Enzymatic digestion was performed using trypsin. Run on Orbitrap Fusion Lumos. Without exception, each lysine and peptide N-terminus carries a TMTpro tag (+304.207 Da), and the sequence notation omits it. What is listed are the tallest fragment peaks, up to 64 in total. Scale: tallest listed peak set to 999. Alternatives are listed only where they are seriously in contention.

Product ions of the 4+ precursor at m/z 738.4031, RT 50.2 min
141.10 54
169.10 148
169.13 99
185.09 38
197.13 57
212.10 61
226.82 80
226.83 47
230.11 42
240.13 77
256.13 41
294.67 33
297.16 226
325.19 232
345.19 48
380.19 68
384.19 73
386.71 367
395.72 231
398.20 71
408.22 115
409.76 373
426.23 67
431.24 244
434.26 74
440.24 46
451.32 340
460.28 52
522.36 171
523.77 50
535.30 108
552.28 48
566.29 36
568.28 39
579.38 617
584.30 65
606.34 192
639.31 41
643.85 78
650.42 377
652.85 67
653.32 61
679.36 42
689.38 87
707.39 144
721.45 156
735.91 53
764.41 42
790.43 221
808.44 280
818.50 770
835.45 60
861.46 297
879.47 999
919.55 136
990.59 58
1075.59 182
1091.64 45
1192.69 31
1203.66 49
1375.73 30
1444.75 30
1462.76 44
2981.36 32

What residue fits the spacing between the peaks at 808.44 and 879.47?
Spacing 71.03 -> alanine (A), residue mass 71.04.

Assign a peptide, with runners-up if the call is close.
ETATTAPVQTASPAQTTATPAAGAK (99%)

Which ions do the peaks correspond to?
451.32 [y1 +K], 522.36 [y2 +A], 579.38 [y3 +G], 650.42 [y4 +A], 721.45 [y5 +A], 818.50 [y6 +P], 409.76 [y6++], 919.55 [y7 +T], 460.28 [y7++], 990.59 [y8 +A], 1091.64 [y9 +T], 1192.69 [y10 +T], 434.26 [b1 +E], 535.30 [b2 +T], 606.34 [b3 +A], 707.39 [b4 +T], 808.44 [b5 +T], 879.47 [b6 +A], 1075.59 [b8 +PV], 1203.66 [b9 +Q], 1375.73 [b11 +TA], 1462.76 [b12 +S], 735.91 [y13-H2O++], 689.38 [b4-H2O], 790.43 [b5-H2O], 861.46 [b6-H2O], 1444.75 [b12-H2O], 141.10 [int. AP-CO], 169.10 [int. AP], 169.13 [int. PV-CO], 185.09 [int. SP], 197.13 [int. PV], 212.10 [int. QT-H2O], 230.11 [int. QT], 240.13 [int. PAA], 256.13 [int. ASP], 297.16 [int. PAQ], 325.19 [int. PVQ], 384.19 [int. SPAQ], 398.20 [int. PAQT], 426.23 [int. PVQT], 584.30 [int. PVQTAS]

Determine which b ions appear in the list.
b1, b2, b3, b4, b5, b6, b8, b9, b11 and b12.

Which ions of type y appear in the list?
y1, y2, y3, y4, y5, y6, y7, y8, y9 and y10.

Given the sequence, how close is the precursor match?
The deviation from the calculated m/z of 738.4049 is -2.4 ppm.